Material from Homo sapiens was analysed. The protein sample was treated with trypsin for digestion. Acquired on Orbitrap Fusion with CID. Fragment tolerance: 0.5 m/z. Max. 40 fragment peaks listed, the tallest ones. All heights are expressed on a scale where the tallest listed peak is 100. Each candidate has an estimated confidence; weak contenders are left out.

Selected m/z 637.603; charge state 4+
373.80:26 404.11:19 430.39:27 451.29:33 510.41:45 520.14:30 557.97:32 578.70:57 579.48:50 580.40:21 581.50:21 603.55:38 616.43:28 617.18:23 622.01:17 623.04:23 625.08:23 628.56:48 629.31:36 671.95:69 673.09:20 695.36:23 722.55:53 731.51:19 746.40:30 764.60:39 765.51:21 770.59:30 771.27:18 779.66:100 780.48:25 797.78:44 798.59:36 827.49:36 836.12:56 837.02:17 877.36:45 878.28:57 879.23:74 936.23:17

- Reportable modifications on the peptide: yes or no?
  Yes. Modification(s): a TMTpro tag on the N-terminus, carbamidomethylation on C2 and a TMTpro tag on K16.

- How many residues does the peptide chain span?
  Residue count: 16.

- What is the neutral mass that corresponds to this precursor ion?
  2546.383 Da. Working: subtract the proton mass 1.00728 from the m/z, then multiply by 4.

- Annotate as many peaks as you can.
  404.11 b1 or y4(2+), 451.29 y1, 520.14 y10(3+), 557.97 y11(3+), 603.55 b8(2+), 671.95 y8(2+), 722.55 y9(2+), 764.60 b4 or b10(2+), 779.66 y10(2+), 836.12 y11(2+), 877.36 b5, 936.23 y13(2+)

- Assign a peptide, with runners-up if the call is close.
    (tmtpro)-VC(cam)LSILNTWHGRPEEK(tmtpro) | confident, 99%

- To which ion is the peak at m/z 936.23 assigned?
  m/z 936.23: y13(2+), the last 13 residues (SILNTWHGRPEEK), charge 2+.

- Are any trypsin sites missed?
  None were missed.

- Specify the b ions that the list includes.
  b5 and b8.